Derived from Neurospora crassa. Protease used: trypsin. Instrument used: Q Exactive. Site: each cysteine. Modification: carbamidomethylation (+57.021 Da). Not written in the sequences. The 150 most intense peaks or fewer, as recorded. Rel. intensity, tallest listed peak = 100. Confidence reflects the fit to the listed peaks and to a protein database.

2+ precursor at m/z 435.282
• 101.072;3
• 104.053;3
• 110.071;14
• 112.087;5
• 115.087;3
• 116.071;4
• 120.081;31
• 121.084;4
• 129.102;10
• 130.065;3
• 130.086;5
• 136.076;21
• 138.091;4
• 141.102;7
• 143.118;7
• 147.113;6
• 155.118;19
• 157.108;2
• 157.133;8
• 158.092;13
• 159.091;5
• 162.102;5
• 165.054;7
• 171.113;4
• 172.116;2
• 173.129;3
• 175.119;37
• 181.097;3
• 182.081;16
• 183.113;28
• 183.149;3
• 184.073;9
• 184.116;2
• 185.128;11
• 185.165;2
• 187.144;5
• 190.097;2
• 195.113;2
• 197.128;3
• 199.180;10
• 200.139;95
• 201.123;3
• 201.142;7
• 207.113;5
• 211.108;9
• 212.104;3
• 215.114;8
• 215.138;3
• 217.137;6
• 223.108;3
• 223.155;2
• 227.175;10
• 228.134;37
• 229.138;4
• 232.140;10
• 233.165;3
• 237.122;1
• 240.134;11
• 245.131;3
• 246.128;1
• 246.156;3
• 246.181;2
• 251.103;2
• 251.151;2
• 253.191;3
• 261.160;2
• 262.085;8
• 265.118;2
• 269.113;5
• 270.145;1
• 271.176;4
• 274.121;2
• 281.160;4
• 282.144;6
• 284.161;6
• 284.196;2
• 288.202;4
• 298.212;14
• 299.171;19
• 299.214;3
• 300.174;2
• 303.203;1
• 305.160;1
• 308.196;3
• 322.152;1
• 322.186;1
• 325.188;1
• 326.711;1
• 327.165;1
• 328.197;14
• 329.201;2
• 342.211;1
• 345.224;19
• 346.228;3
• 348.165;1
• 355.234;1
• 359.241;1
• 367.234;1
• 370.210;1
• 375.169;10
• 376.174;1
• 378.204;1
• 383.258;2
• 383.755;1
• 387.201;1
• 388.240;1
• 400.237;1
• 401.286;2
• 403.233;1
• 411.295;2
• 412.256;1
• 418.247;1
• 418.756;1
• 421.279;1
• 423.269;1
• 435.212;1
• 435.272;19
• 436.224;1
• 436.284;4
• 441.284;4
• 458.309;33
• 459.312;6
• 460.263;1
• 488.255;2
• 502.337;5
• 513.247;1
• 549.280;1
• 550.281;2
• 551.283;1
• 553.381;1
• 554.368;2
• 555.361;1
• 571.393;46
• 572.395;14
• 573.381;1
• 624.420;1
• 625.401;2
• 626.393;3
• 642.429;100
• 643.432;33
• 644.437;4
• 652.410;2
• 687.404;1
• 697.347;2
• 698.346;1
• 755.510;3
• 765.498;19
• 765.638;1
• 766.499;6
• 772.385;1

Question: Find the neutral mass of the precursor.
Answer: Using (m/z − 1.00728) × 2, the mass is 868.549 Da.

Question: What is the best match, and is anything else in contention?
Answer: NLALLLGR
Estimated confidence: 0.99
Other contenders: none in contention

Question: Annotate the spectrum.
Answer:
y6 642.429
a2 200.139
y5 571.393
b2 228.134
y1 175.119
y4 458.309
y6 M+1 643.432
b3 299.171
y3 345.224
int LAL 298.212
y5 M+1 572.395
y3-NH3 328.197
y1-NH3 158.092
int LA 185.128
int LL 227.175
int LL-CO 199.180
y2 232.140
b2-NH3 211.108
y2-NH3 215.114
int LA-CO 157.133
a2 M+1 201.142
int LG-CO 143.118
y4 M+1 459.312
b3-NH3 282.144
R-NH3 immonium 112.087
y4-NH3 441.284
a3 271.176
y6 M+2 644.437
int LG 171.113
b3-H2O 281.160
b2 M+1 229.138
y7 755.510
y3 M+1 346.228
int LAL M+1 299.214
y1-H2O 157.108
y6-NH3 625.401
b3 M+1 300.174
int LALL 411.295
y3-NH3 M+1 329.201
y5-NH3 554.368
int LLG 284.196
b4 412.256

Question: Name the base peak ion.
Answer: The peak at m/z 642.429 is y6: the last 6 residues (ALLLGR), charge 1+.